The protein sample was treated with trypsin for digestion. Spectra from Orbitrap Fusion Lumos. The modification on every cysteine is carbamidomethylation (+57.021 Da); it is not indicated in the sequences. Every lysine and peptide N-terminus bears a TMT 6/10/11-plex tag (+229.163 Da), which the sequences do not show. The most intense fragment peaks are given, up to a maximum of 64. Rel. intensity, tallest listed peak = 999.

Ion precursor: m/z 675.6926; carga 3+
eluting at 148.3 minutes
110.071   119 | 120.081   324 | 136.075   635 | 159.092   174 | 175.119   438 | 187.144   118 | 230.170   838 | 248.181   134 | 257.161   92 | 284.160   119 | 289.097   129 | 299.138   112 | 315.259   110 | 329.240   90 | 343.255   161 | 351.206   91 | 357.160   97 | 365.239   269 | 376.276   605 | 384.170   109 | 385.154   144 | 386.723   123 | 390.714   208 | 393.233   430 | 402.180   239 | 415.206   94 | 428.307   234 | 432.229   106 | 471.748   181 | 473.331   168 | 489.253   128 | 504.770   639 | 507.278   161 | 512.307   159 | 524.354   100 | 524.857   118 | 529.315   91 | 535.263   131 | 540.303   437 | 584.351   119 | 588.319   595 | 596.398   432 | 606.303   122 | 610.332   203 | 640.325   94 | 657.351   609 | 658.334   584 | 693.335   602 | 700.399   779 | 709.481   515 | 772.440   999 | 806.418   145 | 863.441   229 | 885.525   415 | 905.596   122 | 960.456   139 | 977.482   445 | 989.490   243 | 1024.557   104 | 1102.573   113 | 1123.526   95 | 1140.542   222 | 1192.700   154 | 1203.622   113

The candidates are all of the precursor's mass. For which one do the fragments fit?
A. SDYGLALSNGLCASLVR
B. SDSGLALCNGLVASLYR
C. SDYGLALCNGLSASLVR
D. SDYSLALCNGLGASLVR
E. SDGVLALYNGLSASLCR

Answer: E
In terms of matched b and y ions, the counts are 2 for A, 2 for B, 2 for C, 2 for D and 13 for E.

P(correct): 99%
Peaks accounted for:
ion	m/z
y1 +R	175.119
y4 +SLC	535.263
y5 +A	606.303
y6 +S	693.335
y7 +L	806.418
y8 +G	863.441
y9 +N	977.482
y10 +Y	1140.542
b2 +SD	432.229
b3 +G	489.253
b4 +V	588.319
b6 +LA	772.440
b7 +L	885.525
y9-17	960.456
y10-17	1123.526
imm. Y	136.075
cleaved tag	230.170